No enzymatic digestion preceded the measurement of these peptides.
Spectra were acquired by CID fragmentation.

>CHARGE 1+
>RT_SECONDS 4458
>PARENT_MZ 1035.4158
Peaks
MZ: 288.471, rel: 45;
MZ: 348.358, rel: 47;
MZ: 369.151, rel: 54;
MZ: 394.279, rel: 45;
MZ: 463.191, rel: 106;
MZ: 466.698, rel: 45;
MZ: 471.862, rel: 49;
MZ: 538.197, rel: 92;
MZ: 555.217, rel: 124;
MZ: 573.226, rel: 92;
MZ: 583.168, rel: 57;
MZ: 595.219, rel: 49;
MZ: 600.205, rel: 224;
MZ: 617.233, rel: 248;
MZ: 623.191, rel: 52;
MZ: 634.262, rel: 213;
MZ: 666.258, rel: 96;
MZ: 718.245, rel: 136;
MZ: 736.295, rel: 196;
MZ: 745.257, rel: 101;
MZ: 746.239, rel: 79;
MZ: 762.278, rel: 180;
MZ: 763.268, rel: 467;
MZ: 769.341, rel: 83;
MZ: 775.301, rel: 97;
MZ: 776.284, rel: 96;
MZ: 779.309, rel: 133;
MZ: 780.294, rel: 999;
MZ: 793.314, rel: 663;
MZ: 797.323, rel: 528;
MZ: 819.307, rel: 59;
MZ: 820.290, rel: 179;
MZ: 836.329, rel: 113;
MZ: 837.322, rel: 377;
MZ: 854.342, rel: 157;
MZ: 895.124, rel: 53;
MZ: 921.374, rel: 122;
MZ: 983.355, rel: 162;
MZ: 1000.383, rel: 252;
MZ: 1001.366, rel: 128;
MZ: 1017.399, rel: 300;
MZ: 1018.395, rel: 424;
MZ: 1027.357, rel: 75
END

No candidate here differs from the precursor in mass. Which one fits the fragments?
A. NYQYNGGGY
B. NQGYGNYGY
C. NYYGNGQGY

Candidate B. For the b and y ions, the match counts are 3 for A, 8 for B and 3 for C.

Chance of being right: 0.99
Annotated peaks: 463.19 = b4; 573.23 = y5; 617.23 = b6-NH3; 634.26 = b6; 736.30 = y6; 776.28 = y7-NH3; 779.31 = b7-H2O; 780.29 = b7-NH3; 793.31 = y7; 797.32 = b7; 836.33 = b8-H2O; 837.32 = b8-NH3; 854.34 = b8; 921.37 = y8; 1017.40 = prec-H2O; 1018.40 = prec-NH3